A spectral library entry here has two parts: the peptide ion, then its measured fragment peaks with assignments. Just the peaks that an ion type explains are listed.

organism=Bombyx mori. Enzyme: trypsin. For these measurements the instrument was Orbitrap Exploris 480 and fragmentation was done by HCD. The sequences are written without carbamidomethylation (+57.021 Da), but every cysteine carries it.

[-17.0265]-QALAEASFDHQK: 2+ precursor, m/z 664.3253
147.114|9999 = y1
268.167|2409 = a3
278.155|9254 = b3-H2O
296.162|9395 = b3
339.206|1627 = a4
367.200|4793 = b4
412.234|2643 = y3
496.244|1271 = b5
527.259|1517 = y4
674.330|1437 = y5
761.363|4539 = y6
832.401|6716 = y7
943.438|1421 = y8-H2O
961.443|3658 = y8
1032.481|2875 = y9
Match confidence: 0.90

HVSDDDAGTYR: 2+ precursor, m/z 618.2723
129.114|280 = imm. R
136.077|396 = imm. Y
158.094|792 = y1-NH3
175.120|4237 = y1
209.141|9999 = a2
237.136|5361 = b2
321.158|271 = y2-NH3
567.294|2364 = y5
669.251|252 = b6
682.323|1135 = y6
797.348|1132 = y7
912.367|864 = y8
981.399|635 = y9-H2O
999.408|9030 = y9
1098.476|3200 = y10
Match confidence: 0.99

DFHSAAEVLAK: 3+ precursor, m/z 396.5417
129.103|7446 = y1-H2O
130.087|5058 = y1-NH3
147.114|9999 = y1
157.135|1846 = internal LA-CO
173.093|716 = internal AE-CO
185.131|936 = internal LA
185.166|1178 = internal VL-CO
200.141|1228 = y2-H2O
201.089|607 = internal AE
201.124|1122 = y2-NH3
213.162|1249 = internal VL
218.151|7670 = y2
225.099|1732 = internal HS
229.119|825 = internal EV
235.108|946 = a2
285.137|609 = internal FH
331.236|4594 = y3
382.154|1114 = b3-H2O
400.164|2988 = b3
430.305|2480 = y4
469.184|1693 = b4-H2O
487.197|2066 = b4
540.223|3432 = b5-H2O
541.338|1291 = y5-H2O
558.233|2257 = b5
559.350|729 = y5
629.271|2549 = b6
758.314|1534 = b7
Match confidence: 0.99

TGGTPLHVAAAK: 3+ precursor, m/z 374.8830
129.103|9999 = y1-H2O
130.087|8323 = y1-NH3
131.081|1179 = a2
147.114|9936 = y1
159.078|1240 = b2
201.125|3633 = y2-NH3
360.226|923 = y4
403.751|1592 = y8^2
459.299|800 = y5
596.355|1731 = y6
806.488|893 = y8
Match confidence: 0.99